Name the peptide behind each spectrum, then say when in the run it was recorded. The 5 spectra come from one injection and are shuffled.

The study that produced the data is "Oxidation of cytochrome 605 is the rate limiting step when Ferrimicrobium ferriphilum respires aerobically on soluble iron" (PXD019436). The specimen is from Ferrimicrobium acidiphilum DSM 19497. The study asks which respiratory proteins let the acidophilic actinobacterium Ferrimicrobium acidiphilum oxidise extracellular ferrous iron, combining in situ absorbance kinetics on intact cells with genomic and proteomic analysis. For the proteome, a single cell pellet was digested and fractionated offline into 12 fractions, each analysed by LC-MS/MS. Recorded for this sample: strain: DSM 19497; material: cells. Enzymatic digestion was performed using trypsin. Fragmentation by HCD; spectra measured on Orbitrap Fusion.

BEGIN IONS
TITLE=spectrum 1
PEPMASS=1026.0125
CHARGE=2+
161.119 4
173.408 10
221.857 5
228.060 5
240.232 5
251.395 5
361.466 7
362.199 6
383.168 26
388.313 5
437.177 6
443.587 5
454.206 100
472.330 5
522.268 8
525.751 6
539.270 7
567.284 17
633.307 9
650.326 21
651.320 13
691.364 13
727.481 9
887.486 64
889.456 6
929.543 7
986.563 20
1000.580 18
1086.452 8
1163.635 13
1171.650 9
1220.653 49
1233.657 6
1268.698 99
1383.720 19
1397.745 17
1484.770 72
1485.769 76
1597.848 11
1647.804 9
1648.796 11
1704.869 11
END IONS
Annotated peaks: {"472.33": "y4", "727.48": "y7", "929.54": "y9", "986.56": "y10", "1171.65": "y12", "1268.70": "y13", "1397.75": "y14", "1484.77": "y15", "1647.80": "y16", "1704.87": "y17", "1485.77": "y15 13C", "1648.80": "y16 13C"}
Sequence: FAQGYSEPNAGSDLAALALR [99%]
tR = 36.9 min

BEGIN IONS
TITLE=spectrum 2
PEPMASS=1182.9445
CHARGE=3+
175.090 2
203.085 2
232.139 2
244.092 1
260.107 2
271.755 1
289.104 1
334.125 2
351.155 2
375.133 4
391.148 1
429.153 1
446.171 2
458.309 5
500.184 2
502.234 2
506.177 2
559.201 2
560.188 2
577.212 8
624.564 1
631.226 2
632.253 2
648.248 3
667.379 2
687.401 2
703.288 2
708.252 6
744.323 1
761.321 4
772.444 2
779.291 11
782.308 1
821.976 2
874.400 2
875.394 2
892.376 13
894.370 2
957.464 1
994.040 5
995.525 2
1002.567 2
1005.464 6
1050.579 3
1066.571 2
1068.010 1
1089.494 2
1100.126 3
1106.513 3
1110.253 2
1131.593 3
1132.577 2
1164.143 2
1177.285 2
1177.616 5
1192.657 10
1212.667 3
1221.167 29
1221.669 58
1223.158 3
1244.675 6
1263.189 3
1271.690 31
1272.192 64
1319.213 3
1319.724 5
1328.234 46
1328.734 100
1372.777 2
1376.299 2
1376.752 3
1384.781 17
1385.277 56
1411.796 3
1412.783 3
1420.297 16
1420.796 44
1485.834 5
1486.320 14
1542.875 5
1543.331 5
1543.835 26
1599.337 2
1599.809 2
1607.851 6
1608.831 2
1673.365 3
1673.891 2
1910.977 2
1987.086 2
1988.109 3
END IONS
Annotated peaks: {"232.14": "y2", "458.31": "y4", "1002.57": "y9", "1131.59": "y10", "1244.68": "y11", "1372.78": "y12", "1542.88": "y14", "1987.09": "y18", "994.04": "y18^2", "1050.58": "y19^2", "1100.13": "y20^2", "1164.14": "y21^2", "1192.66": "y22^2", "1221.17": "y23^2", "1271.69": "y24^2", "1328.23": "y25^2", "1384.78": "y26^2", "1420.30": "y27^2", "1543.33": "y29^2", "203.09": "b2", "334.13": "b3", "577.21": "b5", "708.25": "b6", "779.29": "b7", "892.38": "b8", "1005.46": "b9", "1106.51": "b10", "1212.67": "y23-NH3^2", "1263.19": "y24-NH3^2", "1319.21": "y25-H2O^2", "1319.72": "y25-NH3^2", "1411.80": "y27-NH3^2", "559.20": "b5-H2O", "560.19": "b5-NH3", "1089.49": "b10-NH3", "175.09": "a2", "1177.29": "precursor-NH3^3", "375.13": "internal-MQD", "391.15": "internal-MMQ", "446.17": "internal-QDMA", "506.18": "internal-MMQD", "1177.62": "precursor-NH3^3 13C", "1221.67": "y23^2 13C", "1272.19": "y24^2 13C", "1328.73": "y25^2 13C", "1420.80": "y27^2 13C"}
Sequence: AMMQDMAILTGGQVISEEVGLKLENTTLDLLGR [99%]
tR = 56.9 min

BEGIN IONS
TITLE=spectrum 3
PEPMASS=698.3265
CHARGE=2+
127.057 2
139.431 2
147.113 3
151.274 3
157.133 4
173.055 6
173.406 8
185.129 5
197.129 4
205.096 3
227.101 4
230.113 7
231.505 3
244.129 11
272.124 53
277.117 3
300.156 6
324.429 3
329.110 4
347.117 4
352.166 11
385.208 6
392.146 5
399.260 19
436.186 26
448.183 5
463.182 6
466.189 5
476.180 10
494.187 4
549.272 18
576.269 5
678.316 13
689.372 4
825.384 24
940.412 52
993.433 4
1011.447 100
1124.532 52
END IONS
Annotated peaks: {"147.11": "y1", "436.19": "y3", "549.27": "y4", "678.32": "y5", "825.38": "y6", "940.41": "y7", "1011.45": "y8", "1124.53": "y9", "173.06": "b2", "272.12": "b3", "385.21": "b4", "993.43": "y8-H2O", "244.13": "a3", "157.13": "internal-IA-CO", "185.13": "internal-IA", "277.12": "internal-FE", "300.16": "internal-IAD", "392.15": "internal-DFE", "463.18": "internal-ADFE"}
Sequence: DGVIADFEIC[Carbamidomethyl]EK [99%]
tR = 36.0 min

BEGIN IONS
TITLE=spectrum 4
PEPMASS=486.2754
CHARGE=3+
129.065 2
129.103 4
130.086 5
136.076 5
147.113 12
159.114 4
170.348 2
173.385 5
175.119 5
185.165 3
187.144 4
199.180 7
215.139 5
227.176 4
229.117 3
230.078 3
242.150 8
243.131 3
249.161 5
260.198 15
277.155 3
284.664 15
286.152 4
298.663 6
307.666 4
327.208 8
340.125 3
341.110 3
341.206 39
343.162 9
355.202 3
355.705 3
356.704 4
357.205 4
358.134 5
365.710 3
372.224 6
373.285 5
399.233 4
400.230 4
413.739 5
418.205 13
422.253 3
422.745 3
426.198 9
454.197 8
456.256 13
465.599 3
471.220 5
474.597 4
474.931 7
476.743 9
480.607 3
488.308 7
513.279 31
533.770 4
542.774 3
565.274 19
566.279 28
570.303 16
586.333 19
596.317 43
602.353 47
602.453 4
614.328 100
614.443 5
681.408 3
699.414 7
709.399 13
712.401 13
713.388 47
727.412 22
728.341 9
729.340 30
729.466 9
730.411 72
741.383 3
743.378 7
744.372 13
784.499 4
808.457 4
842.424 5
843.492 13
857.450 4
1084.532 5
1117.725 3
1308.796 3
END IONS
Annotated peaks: {"147.11": "y1", "260.20": "y2", "373.29": "y3", "187.14": "y3^2", "488.31": "y4", "602.35": "y5", "730.41": "y6", "365.71": "y6^2", "843.49": "y7", "422.25": "y7^2", "586.33": "y11^2", "286.15": "b2", "399.23": "b3", "456.26": "b4", "513.28": "b5", "614.33": "b6", "307.67": "b6^2", "727.41": "b7", "1084.53": "b10", "542.77": "b10^2", "129.10": "y1-H2O", "130.09": "y1-NH3", "712.40": "y6-H2O", "713.39": "y6-NH3", "356.70": "y6-H2O^2", "413.74": "y7-NH3^2", "596.32": "b6-H2O", "298.66": "b6-H2O^2", "709.40": "b7-H2O", "355.20": "b7-H2O^2", "476.74": "b9-NH3^2", "533.77": "b10-H2O^2", "699.41": "a7", "480.61": "precursor-NH3^3", "199.18": "internal-IL-CO", "215.14": "internal-TL", "227.18": "internal-IL", "229.12": "internal-DI", "230.08": "internal-ND", "242.15": "internal-LQ", "343.16": "internal-NDI", "358.13": "internal-QND", "471.22": "internal-LQND"}
Sequence: RELGGTLQNDILK [99%]
tR = 27.4 min

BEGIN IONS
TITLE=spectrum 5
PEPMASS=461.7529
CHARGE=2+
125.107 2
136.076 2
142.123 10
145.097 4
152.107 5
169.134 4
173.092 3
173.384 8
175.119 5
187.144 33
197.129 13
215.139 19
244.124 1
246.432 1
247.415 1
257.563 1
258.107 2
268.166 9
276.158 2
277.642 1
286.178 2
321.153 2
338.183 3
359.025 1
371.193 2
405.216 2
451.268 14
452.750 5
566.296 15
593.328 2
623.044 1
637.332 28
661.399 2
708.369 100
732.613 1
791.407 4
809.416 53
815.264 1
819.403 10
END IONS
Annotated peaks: {"175.12": "y1", "338.18": "y2", "451.27": "y3", "566.30": "y4", "637.33": "y5", "708.37": "y6", "809.42": "y7", "405.22": "y7^2", "215.14": "b2", "286.18": "b3", "321.15": "y2-NH3", "791.41": "y7-H2O", "197.13": "b2-H2O", "268.17": "b3-H2O", "187.14": "a2", "452.75": "precursor-H2O^2", "145.10": "internal-TA-CO", "173.09": "internal-TA", "258.11": "internal-AAD", "371.19": "internal-AADL", "136.08": "imm Y"}
Sequence: LTAADLYR [99%]
tR = 27.3 min